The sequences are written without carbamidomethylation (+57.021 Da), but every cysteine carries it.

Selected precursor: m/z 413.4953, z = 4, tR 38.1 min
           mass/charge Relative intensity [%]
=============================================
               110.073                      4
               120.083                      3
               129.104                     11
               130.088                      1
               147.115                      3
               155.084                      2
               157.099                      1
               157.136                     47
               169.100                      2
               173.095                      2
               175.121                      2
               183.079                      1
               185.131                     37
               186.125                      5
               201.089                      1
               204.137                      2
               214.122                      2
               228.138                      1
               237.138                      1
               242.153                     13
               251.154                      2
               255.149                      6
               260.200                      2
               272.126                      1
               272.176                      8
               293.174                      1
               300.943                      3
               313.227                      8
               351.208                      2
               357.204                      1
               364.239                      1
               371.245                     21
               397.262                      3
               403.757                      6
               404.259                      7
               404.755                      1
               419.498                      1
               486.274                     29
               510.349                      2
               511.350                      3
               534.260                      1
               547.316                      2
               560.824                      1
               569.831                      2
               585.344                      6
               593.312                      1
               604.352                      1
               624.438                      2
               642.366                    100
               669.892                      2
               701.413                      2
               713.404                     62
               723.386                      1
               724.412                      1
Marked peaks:
147.115: y1
204.137: y2
604.352: y6
701.413: y7
351.208: y7²⁺
569.831: y11²⁺
669.892: y13²⁺
214.122: b2
724.412: b14²⁺
129.104: y1-H2O
130.088: y1-NH3
560.824: y11-H2O²⁺
186.125: a2
110.073: H immonium
What it could be: {"VNVSIHTAKPGMVIGK": 0.90}
Chemical formula: C73H127N21O20S; Monoisotopic mass: 1649.9287 Da; Error: +14.1 ppm; Explained intensity: 9%; Cleavages seen: 7 of 15; Order taken from the database: V1-N2, S4-I5, H6-K9, G11-I14
Likely interfering peptide: IAGVDVPR [z=2] - y1 175.121, b2 185.131, b3 242.153, y2 272.176, y3 371.245, y4 486.274, y5 585.344, y6 642.366, y7 713.404

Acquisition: Sample conditions: material: bacterial cells; medium: meat simulation medium; time: exponential growth phase. The digestion used trypsin. MS instrument: Q Exactive HF-X | fragmentation: HCD.